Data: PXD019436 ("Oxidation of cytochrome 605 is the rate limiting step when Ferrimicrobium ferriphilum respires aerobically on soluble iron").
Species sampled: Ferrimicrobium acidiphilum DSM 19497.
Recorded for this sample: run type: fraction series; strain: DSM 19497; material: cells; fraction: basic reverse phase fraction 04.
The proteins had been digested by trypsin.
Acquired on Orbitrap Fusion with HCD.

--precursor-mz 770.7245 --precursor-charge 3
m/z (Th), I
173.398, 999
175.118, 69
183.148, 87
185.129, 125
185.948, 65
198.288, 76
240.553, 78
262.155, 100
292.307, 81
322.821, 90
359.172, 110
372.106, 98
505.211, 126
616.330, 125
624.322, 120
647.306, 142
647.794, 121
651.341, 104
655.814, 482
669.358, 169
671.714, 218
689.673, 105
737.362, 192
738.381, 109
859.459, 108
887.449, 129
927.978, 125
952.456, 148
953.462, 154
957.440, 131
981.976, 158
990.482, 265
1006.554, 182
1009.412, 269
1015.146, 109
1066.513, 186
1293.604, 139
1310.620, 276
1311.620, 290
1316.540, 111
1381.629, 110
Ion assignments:
175.118: y1
262.155: y2
737.362: y6
952.456: y8
1310.620: y11
655.814: y11(2+)
185.129: b2
1293.604: y11-NH3
647.306: y11-NH3(2+)
359.172: internal-PFN
953.462: y8 M+1
1311.620: y11 M+1
Matches: {"ALFPLAGSATAPFNSQNTM(ox)LSR": "90%"}
Modifications: oxidation on M19
Precursor mass error: +1.8 ppm
Explained intensity: 32%
Protein's organism: Ferrimicrobium acidiphilum
Measured neutral mass: 2309.152 Da
Residues the ladder does not order: A1-L2, F3-A11, P12-N14, S15-Q16, N17-L20